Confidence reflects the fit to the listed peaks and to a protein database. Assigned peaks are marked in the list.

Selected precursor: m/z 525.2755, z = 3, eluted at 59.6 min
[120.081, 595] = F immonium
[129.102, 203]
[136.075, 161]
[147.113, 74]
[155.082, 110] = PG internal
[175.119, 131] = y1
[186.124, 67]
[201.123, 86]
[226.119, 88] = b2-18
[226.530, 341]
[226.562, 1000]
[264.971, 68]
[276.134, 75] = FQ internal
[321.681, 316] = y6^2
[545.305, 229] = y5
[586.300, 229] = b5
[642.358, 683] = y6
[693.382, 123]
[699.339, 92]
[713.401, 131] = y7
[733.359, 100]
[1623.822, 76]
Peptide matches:
1. KDWGVFQAPGALER: very likely, 90%
PTMs: none
Molecular formula: C72H108N20O20
Explained intensity: 52%
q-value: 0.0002

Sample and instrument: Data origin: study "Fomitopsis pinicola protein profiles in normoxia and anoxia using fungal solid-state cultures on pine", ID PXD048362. The sample is from Fomitopsis pinicola. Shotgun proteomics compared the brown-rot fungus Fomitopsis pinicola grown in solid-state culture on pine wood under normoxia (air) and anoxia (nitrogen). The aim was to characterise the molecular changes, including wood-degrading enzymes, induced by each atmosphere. Proteins were cut into peptides with trypsin. The instrument was Orbitrap Exploris 480.